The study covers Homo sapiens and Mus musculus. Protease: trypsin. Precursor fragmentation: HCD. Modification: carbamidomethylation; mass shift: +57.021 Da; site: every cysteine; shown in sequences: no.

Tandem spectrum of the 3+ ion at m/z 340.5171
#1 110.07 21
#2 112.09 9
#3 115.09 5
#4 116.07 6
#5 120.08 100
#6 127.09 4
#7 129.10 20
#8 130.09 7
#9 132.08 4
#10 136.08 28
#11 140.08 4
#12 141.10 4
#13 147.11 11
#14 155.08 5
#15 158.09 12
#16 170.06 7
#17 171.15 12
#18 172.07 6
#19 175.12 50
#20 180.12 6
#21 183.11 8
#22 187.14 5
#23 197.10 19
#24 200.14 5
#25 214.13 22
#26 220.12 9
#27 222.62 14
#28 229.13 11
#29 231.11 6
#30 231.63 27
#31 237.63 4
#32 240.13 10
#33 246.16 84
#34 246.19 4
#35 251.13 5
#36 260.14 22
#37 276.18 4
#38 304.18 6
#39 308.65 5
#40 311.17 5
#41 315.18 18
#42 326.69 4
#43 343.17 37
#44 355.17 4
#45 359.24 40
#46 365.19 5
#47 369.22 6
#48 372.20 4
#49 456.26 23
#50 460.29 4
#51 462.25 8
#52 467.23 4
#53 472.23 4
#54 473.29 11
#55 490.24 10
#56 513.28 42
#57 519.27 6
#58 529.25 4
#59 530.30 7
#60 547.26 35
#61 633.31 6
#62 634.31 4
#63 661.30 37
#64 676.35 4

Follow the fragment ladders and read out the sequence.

A neutral mass of 1018.529 Da follows from the precursor at m/z 340.5171 with charge 3+.

The y ions, taken from the C-terminus, build up from water plus a proton (19.018):
y1 175.12: +156.10 = R
y2 246.16: +71.04 = A
y3 359.24: +113.08 = L/I
y4 473.29: +114.05 = N
y5 530.30: +57.01 = G
From the last y ion to the intact peptide (MH+): 489.24 = unidentified residues

The b series goes from the N-terminus, and its starting value is a proton (1.007):
b2 214.13: +213.12 = a gap (could be G + R, or N + V, in either order)
b3 343.17: +129.04 = E
b4 490.24: +147.07 = F
b5 547.26: +57.02 = G
b6 661.30: +114.04 = N
Step from the last b ion to MH+ less water: 340.23 = unidentified residues

These steps get as far as [213.12 Da]EFGNLAR, leaving the gaps open. Any L could be I.

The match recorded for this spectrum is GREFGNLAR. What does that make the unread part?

213.12 = GR (calculated 213.123)
Peptide mass: 1018.531 Da (calculated).

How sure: secure
Peak identities: 175.12 -> y(1) +R | 246.16 -> y(2) +A | 359.24 -> y(3) +L | 180.12 -> y(3)(2+) | 473.29 -> y(4) +N | 530.30 -> y(5) +G | 214.13 -> b(2) +GR | 343.17 -> b(3) +E | 490.24 -> b(4) +F | 547.26 -> b(5) +G | 661.30 -> b(6) +N | 158.09 -> y(1)-NH3 | 229.13 -> y(2)-NH3 | 456.26 -> y(4)-NH3 | 513.28 -> y(5)-NH3 | 197.10 -> b(2)-NH3 | 472.23 -> b(4)-H2O | 529.25 -> b(5)-H2O | 315.18 -> a(3) | 462.25 -> a(4) | 519.27 -> a(5) | 633.31 -> a(6) | 172.07 -> internal GN | 112.09 -> immonium R-NH3 | 120.08 -> immonium F